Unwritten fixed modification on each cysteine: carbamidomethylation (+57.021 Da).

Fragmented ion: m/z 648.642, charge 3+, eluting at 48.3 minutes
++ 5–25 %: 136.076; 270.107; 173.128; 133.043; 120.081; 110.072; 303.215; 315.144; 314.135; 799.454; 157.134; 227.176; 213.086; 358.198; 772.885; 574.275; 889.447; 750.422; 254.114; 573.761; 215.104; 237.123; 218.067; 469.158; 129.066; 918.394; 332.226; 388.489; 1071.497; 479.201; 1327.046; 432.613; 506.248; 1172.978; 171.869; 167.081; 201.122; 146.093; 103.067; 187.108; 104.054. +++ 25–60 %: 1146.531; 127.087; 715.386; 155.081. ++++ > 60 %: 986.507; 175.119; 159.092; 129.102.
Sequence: GPDTLWQCPSSPWEKR (confident)
Mods: only the fixed ones | Formula: C86H126N24O26S | Monoisotopic mass: 1942.8996 Da | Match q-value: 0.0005 | Species: Homo sapiens | Order not fixed by the main ion series: G1-P2, T4-Q7, P12-E14
Fragment assignments:
| m/z | ion |
|---|---|
| 175.119 | y1 |
| 303.215 | y2 |
| 715.386 | y5 |
| 358.198 | y5++ |
| 889.447 | y7 |
| 986.507 | y8 |
| 1146.531 | y9 |
| 573.761 | y9++ |
| 155.081 | b2 |
| 270.107 | b3 |
| 127.087 | a2 |
| 213.086 | int PD |
| 314.135 | int PDT |
| 315.144 | int WQ |
| 133.043 | imm. C(cam) |
| 159.092 | imm. W |

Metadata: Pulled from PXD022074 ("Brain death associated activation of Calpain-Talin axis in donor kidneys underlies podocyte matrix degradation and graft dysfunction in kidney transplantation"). Sample origin: Homo sapiens. Sample details: run type: fraction series; material: kidney cortex biopsy, pooled; fraction: gel slice 06. Digestion of the proteins employed trypsin. MS/MS acquired on Q Exactive HF.